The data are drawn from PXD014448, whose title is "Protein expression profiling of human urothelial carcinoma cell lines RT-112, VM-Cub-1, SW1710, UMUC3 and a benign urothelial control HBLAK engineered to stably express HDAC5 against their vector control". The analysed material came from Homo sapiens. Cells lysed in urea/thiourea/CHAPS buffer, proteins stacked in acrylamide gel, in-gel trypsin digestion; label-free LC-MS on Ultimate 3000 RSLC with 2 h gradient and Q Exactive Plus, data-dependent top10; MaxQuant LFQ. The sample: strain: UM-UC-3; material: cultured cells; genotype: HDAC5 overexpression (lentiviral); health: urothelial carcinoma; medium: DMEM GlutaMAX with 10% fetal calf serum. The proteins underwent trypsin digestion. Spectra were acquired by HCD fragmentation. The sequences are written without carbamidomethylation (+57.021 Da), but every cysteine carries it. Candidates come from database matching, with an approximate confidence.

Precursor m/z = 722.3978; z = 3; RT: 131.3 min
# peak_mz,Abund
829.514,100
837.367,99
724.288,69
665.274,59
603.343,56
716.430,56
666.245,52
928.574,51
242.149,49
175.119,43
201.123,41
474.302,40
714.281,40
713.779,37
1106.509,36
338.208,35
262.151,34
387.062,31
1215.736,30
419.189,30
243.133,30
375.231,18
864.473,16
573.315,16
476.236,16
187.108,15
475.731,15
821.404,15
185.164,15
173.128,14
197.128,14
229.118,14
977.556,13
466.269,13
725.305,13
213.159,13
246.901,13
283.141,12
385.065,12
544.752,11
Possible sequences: {"HDLEDNLLSSLVILEVLSR": "secure"}
Formula: C95H161N25O32
Monoisotopic mass: 2164.1739 Da
Matched intensity: 64%
From protein: Sperm-associated antigen 5 (SPAG5, Q96R06)
Organism: Homo sapiens
Observed mass: 2164.172 Da
Marked peaks:
175.119: y1
262.151: y2
375.231: y3
474.302: y4
603.343: y5
716.430: y6
829.514: y7
928.574: y8
1215.736: y11
724.288: b6
837.367: b7
419.189: b7 2+
475.731: b8 2+
1106.509: b10-H2O
173.128: int. LS-CO
185.164: int. LV-CO
201.123: int. LS
213.159: int. LV
229.118: int. DL
243.133: int. LE
476.236: b8 2+ iso1